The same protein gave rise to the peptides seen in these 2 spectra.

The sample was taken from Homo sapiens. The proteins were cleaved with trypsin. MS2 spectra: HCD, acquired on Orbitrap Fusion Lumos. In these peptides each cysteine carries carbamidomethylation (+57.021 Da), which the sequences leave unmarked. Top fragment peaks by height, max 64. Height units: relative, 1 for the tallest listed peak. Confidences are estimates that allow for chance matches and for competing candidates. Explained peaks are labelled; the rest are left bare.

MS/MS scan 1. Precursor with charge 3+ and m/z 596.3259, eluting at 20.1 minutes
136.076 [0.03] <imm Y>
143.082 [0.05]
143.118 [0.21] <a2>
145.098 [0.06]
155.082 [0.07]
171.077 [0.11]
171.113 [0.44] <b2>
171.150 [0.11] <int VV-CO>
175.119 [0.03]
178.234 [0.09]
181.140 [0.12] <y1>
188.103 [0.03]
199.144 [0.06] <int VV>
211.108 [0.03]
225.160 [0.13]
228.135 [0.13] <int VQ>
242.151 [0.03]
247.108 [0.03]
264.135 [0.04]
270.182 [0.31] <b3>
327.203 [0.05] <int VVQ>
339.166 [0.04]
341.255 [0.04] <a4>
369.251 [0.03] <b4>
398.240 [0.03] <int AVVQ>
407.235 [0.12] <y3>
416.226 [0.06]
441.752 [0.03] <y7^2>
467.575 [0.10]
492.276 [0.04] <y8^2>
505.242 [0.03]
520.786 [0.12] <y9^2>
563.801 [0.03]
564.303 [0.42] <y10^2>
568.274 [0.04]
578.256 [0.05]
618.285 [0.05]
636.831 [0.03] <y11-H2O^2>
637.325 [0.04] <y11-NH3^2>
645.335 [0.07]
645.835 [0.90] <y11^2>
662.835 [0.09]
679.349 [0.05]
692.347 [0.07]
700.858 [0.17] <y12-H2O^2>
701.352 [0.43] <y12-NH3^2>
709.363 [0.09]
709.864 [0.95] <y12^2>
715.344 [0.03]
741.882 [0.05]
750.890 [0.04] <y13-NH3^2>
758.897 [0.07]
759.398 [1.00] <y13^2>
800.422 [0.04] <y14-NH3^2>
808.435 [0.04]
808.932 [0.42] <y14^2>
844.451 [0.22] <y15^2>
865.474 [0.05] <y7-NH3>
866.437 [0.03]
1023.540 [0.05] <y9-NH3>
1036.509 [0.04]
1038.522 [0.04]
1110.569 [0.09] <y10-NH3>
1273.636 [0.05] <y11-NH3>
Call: VAVVQYSGTGQQR[+6.0201]PER[+6.0201] (very high, 99%)

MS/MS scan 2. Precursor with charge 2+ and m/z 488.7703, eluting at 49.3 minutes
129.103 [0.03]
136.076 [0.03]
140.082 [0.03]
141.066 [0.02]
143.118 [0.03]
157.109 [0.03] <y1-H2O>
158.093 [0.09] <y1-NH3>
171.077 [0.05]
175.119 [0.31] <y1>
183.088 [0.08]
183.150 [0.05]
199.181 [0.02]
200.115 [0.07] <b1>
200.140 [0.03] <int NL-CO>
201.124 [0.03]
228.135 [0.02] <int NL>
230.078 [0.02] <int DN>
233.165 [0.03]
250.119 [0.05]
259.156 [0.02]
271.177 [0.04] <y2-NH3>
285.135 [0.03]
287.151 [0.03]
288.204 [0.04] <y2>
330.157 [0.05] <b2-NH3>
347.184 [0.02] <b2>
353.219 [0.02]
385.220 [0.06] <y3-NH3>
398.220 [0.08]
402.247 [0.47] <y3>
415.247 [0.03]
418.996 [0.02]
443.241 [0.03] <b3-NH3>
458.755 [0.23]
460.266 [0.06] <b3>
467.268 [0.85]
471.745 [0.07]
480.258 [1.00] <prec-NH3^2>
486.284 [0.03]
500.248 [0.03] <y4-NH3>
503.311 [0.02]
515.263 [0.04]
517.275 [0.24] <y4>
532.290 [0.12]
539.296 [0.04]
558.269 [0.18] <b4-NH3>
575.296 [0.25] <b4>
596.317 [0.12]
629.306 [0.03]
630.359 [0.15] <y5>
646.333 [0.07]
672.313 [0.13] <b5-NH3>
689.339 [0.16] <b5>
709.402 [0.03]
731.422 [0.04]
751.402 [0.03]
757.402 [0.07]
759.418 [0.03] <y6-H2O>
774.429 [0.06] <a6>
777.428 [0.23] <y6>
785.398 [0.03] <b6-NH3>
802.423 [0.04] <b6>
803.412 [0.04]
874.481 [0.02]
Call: [+43.0058]-RFIDNLR (high, 90%)

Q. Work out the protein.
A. Collagen alpha-1(VI) chain (COL6A1, P12109).

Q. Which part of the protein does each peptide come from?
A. RFIDNLR (68-74), VAVVQYSGTGQQRPER (873-888).

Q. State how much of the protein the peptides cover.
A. 2%, that is 23 of 1028 residues.